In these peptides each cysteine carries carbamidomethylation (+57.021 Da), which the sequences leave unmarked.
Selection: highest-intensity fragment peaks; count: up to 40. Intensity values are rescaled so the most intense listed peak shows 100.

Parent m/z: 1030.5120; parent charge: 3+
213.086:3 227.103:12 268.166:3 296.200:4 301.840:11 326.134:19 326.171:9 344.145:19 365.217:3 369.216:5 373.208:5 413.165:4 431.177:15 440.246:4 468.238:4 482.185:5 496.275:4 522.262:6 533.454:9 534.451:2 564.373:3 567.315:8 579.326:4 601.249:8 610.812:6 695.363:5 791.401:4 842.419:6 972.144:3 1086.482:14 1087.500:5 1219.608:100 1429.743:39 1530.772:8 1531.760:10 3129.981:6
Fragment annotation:
mz,ion
579.326,y4
791.401,y6
1219.608,y10
1429.743,y12
344.145,b3
431.177,b4
326.134,b3-H2O
413.165,b4-H2O
601.249,b6-H2O
213.086,internal PD
326.171,internal PDL
369.216,internal PATV
373.208,internal TVAT
440.246,internal PATVA
Candidate sequences:
1. (ac)-ATESSTPATVATTAEVTPLPPFSPDLYQR (confidence 90%)
Formula: C137H213N33O48 | Monoisotopic mass: 3088.5241 Da | Precursor error: -3.2 ppm | Matched intensity: 63% | Backbone bonds with an ion: 6 of 28 | Taxon: Sordaria macrospora | Observed mass: 3088.514 Da | Residues whose order the peaks leave open: A1-E3, S5-T17, P18-L19, P20-S23, P24-D25, L26-R29

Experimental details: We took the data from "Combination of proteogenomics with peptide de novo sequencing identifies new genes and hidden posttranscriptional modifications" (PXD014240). Sample organism: Sordaria macrospora. The sample: strain: R19027 (wild type); genotype: wild type; genome: PRJNA391581; material: mycelium; time: 7 days; medium: BMM liquid medium; method: trypsin digestion, pH 8. Cleavage enzyme: trypsin.